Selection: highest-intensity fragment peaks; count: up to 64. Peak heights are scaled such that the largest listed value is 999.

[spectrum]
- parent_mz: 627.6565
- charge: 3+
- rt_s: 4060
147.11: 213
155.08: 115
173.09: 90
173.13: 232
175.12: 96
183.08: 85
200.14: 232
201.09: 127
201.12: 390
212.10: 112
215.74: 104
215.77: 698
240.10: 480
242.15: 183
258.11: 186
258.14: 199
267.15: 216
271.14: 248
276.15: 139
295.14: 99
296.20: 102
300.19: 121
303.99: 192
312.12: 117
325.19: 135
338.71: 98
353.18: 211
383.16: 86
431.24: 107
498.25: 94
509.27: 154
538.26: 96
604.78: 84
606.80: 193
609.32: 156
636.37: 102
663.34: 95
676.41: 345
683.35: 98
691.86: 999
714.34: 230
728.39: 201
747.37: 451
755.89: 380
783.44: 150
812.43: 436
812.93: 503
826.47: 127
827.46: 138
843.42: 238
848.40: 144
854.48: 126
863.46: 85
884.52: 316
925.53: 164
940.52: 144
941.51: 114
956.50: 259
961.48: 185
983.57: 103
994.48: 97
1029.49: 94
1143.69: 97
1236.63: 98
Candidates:
#1 EQIQGLNDRFAGYIEK (moderate, 65%)
#2 EQLQGLNDRFAGYIEK (very weak, 35%)
Precursor neutral mass: 1879.948 Da
Ions assigned, taking the likeliest candidate: y1 (147.11) | b2-H2O (240.10) | b2 (258.11) | y2-H2O (258.14) | y2 (276.15) | b3-H2O (353.18) | b5-H2O (538.26) | y10 2+ (606.80) | y5 (609.32) | y11 2+ (663.34) | y12-NH3 2+ (683.35) | y12 2+ (691.86) | y13-NH3 2+ (747.37) | y13 2+ (755.89) | y14 2+ (812.43) | y14 2+ M+1 (812.93)

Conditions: The biological material was derived from Bos taurus. Tissue homogenised with beads, protein extracted and digested with the PreOmics iST kit; peptides in 3% acetonitrile/0.1% formic acid analysed by label-free nanoLC-MS/MS on an M-Class UPLC coupled to a Q Exactive HF-X; MaxQuant/Andromeda search. Sample conditions: material: hypothalamic arcuate nucleus. The protease used was trypsin. Note that fragmentation was by HCD.